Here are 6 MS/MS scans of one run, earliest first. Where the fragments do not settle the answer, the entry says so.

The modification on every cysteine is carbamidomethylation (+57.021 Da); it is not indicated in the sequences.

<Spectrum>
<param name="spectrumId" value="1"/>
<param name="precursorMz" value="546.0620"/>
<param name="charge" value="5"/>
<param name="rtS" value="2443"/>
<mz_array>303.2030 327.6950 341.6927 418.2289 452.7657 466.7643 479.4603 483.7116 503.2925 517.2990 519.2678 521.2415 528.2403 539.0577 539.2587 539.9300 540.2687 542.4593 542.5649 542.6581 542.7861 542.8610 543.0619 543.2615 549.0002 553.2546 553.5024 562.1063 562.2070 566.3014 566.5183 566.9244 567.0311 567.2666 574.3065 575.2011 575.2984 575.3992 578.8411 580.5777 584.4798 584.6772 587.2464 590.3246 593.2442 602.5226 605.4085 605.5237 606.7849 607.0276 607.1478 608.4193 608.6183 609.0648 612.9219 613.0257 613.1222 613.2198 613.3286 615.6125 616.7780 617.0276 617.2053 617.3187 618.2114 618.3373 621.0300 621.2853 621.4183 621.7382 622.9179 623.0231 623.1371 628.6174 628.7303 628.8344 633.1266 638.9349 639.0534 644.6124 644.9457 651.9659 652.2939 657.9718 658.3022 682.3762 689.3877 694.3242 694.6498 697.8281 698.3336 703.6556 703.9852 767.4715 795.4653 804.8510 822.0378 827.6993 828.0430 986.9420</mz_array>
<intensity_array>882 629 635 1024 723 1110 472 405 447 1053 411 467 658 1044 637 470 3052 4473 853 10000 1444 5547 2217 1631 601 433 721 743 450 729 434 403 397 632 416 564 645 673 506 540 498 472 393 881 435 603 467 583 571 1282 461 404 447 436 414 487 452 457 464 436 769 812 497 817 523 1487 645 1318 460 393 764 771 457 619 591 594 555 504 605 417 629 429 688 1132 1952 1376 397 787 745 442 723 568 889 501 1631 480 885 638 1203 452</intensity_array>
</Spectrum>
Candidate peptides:
- LRQFHLHWGSSD(-18.01)DHGSEHTVDGVK [unlikely, 20%]
- LRQFHLHWGSSDD(-18.01)HGSEHTVDGVK [unlikely, 20%]
- LRQFHLHWGS(-18.01)SDDHGSEHTVDGVK [unlikely, 10%]
- LRQFHLHWGSS(-18.01)DDHGSEHTVDGVK [unlikely, 10%]
- none of these [possible, 40%]
Interpreted peaks for the first candidate:
mz,ion
303.2030,y3
418.2289,y4
517.2990,y5
618.3373,y6
804.8510,y16 2+
644.6124,y18 3+
682.3762,b5
341.6927,b5 2+
795.4653,b6
466.7643,b7 2+
521.2415,b13 3+
566.9244,b14 3+
657.9718,b17 3+
703.6556,b18 3+
827.6993,b22 3+
767.4715,a6
542.4593,prec-H2O 5+
542.6581,prec-NH3 5+
542.8610,prec-NH3 5+ isotope
543.0619,prec-NH3 5+ 2nd isotope
543.2615,prec-NH3 5+ 3rd isotope
644.9457,y18 3+ isotope
658.3022,b17 3+ isotope
703.9852,b18 3+ isotope

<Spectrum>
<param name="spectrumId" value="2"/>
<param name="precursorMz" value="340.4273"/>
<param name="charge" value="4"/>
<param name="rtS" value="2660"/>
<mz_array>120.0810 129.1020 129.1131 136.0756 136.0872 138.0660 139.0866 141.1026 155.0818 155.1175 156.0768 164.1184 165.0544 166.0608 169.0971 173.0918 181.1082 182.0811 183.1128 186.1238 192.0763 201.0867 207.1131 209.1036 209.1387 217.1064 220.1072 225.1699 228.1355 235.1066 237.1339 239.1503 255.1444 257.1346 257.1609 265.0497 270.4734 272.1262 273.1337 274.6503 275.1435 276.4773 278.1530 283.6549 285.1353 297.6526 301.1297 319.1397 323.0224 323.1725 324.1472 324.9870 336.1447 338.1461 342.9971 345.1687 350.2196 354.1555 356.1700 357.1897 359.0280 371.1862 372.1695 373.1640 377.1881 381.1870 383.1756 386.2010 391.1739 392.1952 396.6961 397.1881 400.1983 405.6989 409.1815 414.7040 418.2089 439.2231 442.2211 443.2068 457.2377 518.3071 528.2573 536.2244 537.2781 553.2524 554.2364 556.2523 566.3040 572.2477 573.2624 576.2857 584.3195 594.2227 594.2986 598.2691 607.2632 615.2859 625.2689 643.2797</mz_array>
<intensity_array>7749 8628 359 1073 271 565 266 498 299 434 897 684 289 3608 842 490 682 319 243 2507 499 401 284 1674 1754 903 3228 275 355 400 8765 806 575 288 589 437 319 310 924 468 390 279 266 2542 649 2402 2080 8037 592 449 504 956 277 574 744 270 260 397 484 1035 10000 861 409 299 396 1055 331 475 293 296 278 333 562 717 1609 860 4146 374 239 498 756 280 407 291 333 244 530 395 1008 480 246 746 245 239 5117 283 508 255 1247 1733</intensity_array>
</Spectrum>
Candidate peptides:
- GKAEAHFSLVHY [confident, 99%]
Formula: C63H91N17O17 | Precursor error: +1.6 ppm | Peptide ends: one end was not made by the enzyme
Interpreted peaks:
mz,ion
182.0811,y1
319.1397,y2
418.2089,y3
186.1238,b2
257.1609,b3
386.2010,b4
457.2377,b5
594.2986,b6
297.6526,b6 2+
371.1862,b7 2+
414.7040,b8 2+
301.1297,y2-H2O
400.1983,y3-H2O
169.0971,b2-NH3
239.1503,b3-H2O
120.0810,b3-H2O 2+
576.2857,b6-H2O
405.6989,b8-H2O 2+
566.3040,a6
272.1262,int. AEA
338.1461,int. EAH
350.2196,int. LVH
356.1700,int. AHF
409.1815,int. AEAH
443.2068,int. AHFS
136.0756,imm. Y

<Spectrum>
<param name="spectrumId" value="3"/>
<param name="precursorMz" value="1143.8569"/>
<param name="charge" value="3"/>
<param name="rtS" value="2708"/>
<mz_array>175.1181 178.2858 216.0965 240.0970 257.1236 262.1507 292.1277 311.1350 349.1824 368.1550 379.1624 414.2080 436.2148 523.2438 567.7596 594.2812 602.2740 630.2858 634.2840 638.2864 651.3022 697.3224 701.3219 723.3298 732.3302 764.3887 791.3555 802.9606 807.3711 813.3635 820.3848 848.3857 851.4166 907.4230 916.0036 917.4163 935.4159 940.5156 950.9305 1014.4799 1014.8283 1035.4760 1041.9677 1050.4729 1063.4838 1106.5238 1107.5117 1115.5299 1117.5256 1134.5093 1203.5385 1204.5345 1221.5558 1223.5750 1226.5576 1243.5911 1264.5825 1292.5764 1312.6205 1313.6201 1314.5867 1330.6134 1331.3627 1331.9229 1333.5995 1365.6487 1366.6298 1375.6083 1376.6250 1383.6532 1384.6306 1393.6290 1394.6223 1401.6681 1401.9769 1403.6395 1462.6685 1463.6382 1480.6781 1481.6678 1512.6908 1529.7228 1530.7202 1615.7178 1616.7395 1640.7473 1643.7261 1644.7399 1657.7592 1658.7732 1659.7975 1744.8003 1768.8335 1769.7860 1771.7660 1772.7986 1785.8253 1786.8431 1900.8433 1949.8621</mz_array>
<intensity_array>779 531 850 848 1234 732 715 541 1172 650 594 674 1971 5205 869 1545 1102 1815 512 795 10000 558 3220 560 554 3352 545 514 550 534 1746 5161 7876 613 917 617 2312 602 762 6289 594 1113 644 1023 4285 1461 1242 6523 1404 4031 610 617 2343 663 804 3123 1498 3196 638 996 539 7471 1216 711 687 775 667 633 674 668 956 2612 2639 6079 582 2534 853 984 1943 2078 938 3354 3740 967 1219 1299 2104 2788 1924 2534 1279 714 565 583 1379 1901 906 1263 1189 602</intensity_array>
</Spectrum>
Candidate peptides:
- RQESEAFSQASATSYQQQASQTYSLGASSSSR at M+1 [likely, 65%]
- RQESEAFSQASATSYQQ(+0.98)QASQTYSLGASSSSR [unlikely, 20%]
- RQESEAFSQASATSYQ(+0.98)QQASQTYSLGASSSSR [unlikely, 5%]
Interpreted peaks for the first candidate:
mz,ion
175.1181,y1
262.1507,y2
349.1824,y3
436.2148,y4
523.2438,y5
594.2812,y6
651.3022,y7
764.3887,y8
851.4166,y9
1014.4799,y10
1115.5299,y11
1243.5911,y12
1330.6134,y13
1401.6681,y14
1529.7228,y15
1657.7592,y16
1785.8253,y17
414.2080,b3
630.2858,b5
701.3219,b6
848.3857,b7
935.4159,b8
1063.4838,b9
1134.5093,b10
567.7596,b10 2+
1221.5558,b11
1292.5764,b12
1393.6290,b13
697.3224,b13 2+
1480.6781,b14
1643.7261,b15
1771.7660,b16
634.2840,y7-NH3
1226.5576,y12-NH3
1312.6205,y13-H2O
1383.6532,y14-H2O
1384.6306,y14-NH3
1512.6908,y15-NH3
1640.7473,y16-NH3
820.3848,y16-H2O 2+
917.4163,b8-H2O
1203.5385,b11-H2O
1204.5345,b11-NH3
602.2740,b11-H2O 2+
638.2864,b12-NH3 2+
1375.6083,b13-H2O
1376.6250,b13-NH3
1462.6685,b14-H2O
1463.6382,b14-NH3
732.3302,b14-NH3 2+
813.3635,b15-H2O 2+
907.4230,a8
1035.4760,a9
1106.5238,a10
1264.5825,a12
216.0965,int. SQ
257.1236,int. QQ
292.1277,int. YQ
379.1624,int. SYQ
1313.6201,y13-H2O isotope
1394.6223,b13 isotope
1530.7202,y15 isotope
1644.7399,b15 isotope
1658.7732,y16 isotope
1786.8431,y17 isotope

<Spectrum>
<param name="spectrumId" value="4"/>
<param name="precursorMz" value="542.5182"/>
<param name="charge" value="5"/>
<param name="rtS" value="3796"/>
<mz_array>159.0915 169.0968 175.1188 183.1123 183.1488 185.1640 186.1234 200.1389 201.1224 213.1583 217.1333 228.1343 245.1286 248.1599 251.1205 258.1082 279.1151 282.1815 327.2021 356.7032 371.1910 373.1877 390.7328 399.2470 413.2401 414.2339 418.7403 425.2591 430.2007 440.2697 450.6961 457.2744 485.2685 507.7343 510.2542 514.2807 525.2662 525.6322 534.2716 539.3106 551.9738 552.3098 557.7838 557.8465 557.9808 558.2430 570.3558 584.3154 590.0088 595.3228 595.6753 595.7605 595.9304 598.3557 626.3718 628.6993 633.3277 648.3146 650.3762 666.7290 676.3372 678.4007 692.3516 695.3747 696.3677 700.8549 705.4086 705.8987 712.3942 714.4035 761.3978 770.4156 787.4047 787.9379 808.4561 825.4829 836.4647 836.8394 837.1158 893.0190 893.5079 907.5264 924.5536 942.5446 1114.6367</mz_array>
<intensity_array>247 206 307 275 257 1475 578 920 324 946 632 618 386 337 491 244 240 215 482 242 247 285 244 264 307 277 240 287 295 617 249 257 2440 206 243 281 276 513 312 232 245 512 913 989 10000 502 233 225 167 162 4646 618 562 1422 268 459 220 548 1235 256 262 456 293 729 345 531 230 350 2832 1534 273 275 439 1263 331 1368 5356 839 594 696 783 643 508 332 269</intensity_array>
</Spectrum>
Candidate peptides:
- KVGEALNLVIPFQGKPRPQVVW(+3.99)TK [likely, 75%]
- none of these [unlikely, 25%]
Interpreted peaks:
mz,ion
248.1599,y2
1114.6367,y9
650.3762,y11 2+
714.4035,y12 2+
787.9379,y13 2+
525.6322,y13 3+
836.4647,y14 2+
557.9808,y14 3+
893.0190,y15 2+
595.6753,y15 3+
942.5446,y16 2+
628.6993,y16 3+
414.2339,b4
485.2685,b5
598.3557,b6
712.3942,b7
356.7032,b7 2+
825.4829,b8
413.2401,b8 2+
924.5536,b9
705.4086,b13 2+
705.8987,y12-NH3 2+
695.3747,b7-NH3
808.4561,b8-NH3
907.5264,b9-NH3
457.2744,a5
570.3558,a6
185.1640,int. LV-CO
186.1234,int. GK
200.1389,int. LN-CO
213.1583,int. LV
217.1333,int. PF-CO
228.1343,int. LN
245.1286,int. PF
258.1082,int. GEA
327.2021,int. NLV
371.1910,int. GEAL
373.1877,int. PFQ
159.0915,imm. W

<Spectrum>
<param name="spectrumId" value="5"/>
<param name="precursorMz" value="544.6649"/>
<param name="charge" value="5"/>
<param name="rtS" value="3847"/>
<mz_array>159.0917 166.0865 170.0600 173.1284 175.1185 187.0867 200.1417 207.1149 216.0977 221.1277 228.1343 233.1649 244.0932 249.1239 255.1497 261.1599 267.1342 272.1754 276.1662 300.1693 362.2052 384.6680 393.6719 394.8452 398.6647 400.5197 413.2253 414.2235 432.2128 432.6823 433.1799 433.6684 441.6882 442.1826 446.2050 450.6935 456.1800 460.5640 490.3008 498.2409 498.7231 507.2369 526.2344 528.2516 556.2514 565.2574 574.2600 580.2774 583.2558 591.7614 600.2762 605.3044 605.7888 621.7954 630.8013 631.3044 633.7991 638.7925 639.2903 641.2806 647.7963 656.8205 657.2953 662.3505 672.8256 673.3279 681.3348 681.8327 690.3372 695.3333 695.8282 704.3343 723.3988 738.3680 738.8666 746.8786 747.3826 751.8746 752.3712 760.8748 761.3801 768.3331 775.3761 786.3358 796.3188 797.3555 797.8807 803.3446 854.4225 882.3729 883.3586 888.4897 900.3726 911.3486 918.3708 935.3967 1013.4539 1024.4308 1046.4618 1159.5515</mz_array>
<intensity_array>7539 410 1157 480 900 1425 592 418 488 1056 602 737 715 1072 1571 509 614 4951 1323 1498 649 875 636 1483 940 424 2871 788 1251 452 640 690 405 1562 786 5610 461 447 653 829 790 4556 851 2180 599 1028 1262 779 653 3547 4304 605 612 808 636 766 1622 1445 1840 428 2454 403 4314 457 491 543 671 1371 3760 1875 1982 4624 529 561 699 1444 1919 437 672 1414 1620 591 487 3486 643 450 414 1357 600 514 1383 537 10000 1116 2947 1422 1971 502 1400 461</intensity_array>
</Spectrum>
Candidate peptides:
- GIW(+31.99)HNYDKTFLIWINEEDHTR [probable, 85%]
- none of these [unlikely, 15%]
Formula: C124H175N33O37 | Precursor error: +2.0 ppm
Interpreted peaks:
mz,ion
175.1185,y1
276.1662,y2
413.2253,y3
207.1149,y3 2+
528.2516,y4
657.2953,y5
786.3358,y6
393.6719,y6 2+
900.3726,y7
450.6935,y7 2+
1013.4539,y8
507.2369,y8 2+
600.2762,y9 2+
400.5197,y9 3+
656.8205,y10 2+
526.2344,b4
803.3446,b6
918.3708,b7
1046.4618,b8
574.2600,b9 2+
647.7963,b10 2+
704.3343,b11 2+
760.8748,b12 2+
639.2903,y5-H2O
768.3331,y6-H2O
384.6680,y6-H2O 2+
882.3729,y7-H2O
883.3586,y7-NH3
441.6882,y7-H2O 2+
442.1826,y7-NH3 2+
498.7231,y8-NH3 2+
591.7614,y9-NH3 2+
565.2574,b9-H2O 2+
638.7925,b10-H2O 2+
695.3333,b11-H2O 2+
695.8282,b11-NH3 2+
751.8746,b12-H2O 2+
752.3712,b12-NH3 2+
498.2409,a4
216.0977,int. NE-CO
221.1277,int. TF-CO
228.1343,int. IN
233.1649,int. FL-CO
244.0932,int. NE
249.1239,int. TF
261.1599,int. FL
272.1754,int. IW-CO
300.1693,int. IW
362.2052,int. TFL
490.3008,int. KTFL
159.0917,imm. W
761.3801,b12 2+ isotope

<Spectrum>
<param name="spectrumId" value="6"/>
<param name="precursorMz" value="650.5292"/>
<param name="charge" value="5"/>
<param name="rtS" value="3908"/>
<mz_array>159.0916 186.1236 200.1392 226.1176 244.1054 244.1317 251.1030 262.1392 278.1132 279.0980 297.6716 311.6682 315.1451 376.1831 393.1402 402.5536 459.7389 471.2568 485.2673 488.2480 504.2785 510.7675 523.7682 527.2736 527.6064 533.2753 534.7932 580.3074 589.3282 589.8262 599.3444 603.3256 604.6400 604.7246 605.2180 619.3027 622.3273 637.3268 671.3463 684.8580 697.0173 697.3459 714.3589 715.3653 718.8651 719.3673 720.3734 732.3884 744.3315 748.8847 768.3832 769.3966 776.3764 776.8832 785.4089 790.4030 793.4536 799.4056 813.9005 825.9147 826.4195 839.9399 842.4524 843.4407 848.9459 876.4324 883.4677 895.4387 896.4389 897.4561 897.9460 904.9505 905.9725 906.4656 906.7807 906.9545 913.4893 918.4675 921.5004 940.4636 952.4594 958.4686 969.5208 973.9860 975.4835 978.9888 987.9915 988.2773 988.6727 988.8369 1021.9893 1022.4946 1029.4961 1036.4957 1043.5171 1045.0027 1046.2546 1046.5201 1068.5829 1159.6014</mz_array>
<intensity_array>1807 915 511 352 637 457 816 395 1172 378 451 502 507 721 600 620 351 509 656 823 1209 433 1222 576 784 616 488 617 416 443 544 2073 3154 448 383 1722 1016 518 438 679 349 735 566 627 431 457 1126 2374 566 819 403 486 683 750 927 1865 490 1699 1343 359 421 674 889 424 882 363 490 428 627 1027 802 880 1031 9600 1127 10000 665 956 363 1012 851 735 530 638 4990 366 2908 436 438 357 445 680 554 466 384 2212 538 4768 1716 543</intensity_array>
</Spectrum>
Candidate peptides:
- GKVEAHFSLVHYAGTVDYNIAGWLDK(+114.04)N(+0.98)K at M+1 [probable, 85%]
- none of these [unlikely, 15%]
Formula: C148H219N39O44
Interpreted peaks:
mz,ion
262.1392,y2
504.2785,y3
619.3027,y4
732.3884,y5
918.4675,y6
459.7389,y6 2+
975.4835,y7
488.2480,y7 2+
1046.5201,y8
523.7682,y8 2+
1159.6014,y9
580.3074,y9 2+
637.3268,y10 2+
718.8651,y11 2+
776.3764,y12 2+
825.9147,y13 2+
876.4324,y14 2+
904.9505,y15 2+
940.4636,y16 2+
1021.9893,y17 2+
186.1236,b2
485.2673,b5
622.3273,b6
311.6682,b6 2+
769.3966,b7
969.5208,b9
1068.5829,b10
534.7932,b10 2+
603.3256,b11 2+
402.5536,b11 3+
684.8580,b12 2+
720.3734,b13 2+
748.8847,b14 2+
799.4056,b15 2+
533.2753,b15 3+
848.9459,b16 2+
906.4656,b17 2+
604.6400,b17 3+
987.9915,b18 2+
1045.0027,b19 2+
697.0173,b19 3+
244.1317,y3-NH3 2+
715.3653,y5-NH3
958.4686,y7-NH3
1029.4961,y8-NH3
896.4389,y15-NH3 2+
790.4030,b15-H2O 2+
839.9399,b16-H2O 2+
897.4561,b17-H2O 2+
897.9460,b17-NH3 2+
978.9888,b18-H2O 2+
1036.4957,b19-NH3 2+
244.1054,int. GW
251.1030,int. DY-CO
278.1132,int. YN
279.0980,int. DY
315.1451,int. AGW
393.1402,int. DYN
471.2568,int. LDK(+114.04)
159.0916,imm. W
697.3459,b19 3+ isotope
719.3673,y11 2+ isotope
776.8832,y12 2+ isotope
826.4195,y13 2+ isotope
1022.4946,y17 2+ isotope

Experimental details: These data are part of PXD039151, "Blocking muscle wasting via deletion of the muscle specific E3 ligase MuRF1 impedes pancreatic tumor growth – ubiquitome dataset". The sample material stems from Mus musculus. Sample conditions: material: tibialis anterior muscle (pooled); extract: diGly (K-ε-GG) ubiquitin remnant peptide enrichment. Proteolysis was carried out with trypsin. Acquisition details: instrument Orbitrap Fusion Lumos, fragmentation HCD.